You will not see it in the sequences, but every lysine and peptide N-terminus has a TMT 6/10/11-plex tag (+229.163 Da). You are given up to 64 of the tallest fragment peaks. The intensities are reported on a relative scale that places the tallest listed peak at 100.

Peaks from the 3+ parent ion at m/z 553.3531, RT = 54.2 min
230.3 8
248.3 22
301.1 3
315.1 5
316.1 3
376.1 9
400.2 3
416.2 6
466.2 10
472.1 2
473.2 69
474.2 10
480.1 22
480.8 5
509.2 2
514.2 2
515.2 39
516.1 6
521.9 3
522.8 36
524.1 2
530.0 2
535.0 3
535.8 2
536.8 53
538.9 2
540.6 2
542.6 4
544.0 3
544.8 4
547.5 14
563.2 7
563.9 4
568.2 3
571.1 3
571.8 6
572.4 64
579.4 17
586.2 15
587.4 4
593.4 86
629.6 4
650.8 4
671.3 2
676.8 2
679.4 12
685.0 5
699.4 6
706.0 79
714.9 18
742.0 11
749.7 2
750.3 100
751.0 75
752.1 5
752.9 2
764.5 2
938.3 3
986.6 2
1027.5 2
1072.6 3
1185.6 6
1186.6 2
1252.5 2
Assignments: y1 = 376.1 | y2 = 473.2 | y3 = 586.2 | y4 = 699.4 | y7 2+ = 650.8 | b5 2+ = 480.1 | b6 2+ = 536.8 | y6 2+ or b7 2+ = 593.4 | parent-H2O 3+ = 547.5 | y2 isotope = 474.2 | y3 isotope = 587.4
Match: GADKELLPK
Estimated confidence: 98%
Chemical formula: C67[13C]12H135N14[15N]3O20
Monoisotopic mass: 1657.0383 Da
Precursor mass error: -0.5 ppm
Share of listed intensity explained: 32%
Bond coverage: 5 of 8
Source protein: D-aminoacyl-tRNA deacylase 2 (DTD2, Q96FN9)
Organism: Homo sapiens
Observed mass: 1657.037 Da

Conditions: The sample analysed here came from Homo sapiens. Conditions of this sample: strain: WM3918; material: melanoma cells; genotype: CRKL overexpression; extract: anti-V5 immunoprecipitation; multiplexed groups: V5-tagged CRKL bait (6 replicates) and untagged CRKL control (5 replicates). Proteins were subjected to digestion with trypsin. Fragment spectra were generated by CID and measured on Orbitrap Fusion Lumos. Fragments were measured at unit resolution, so match them within 0.5 m/z.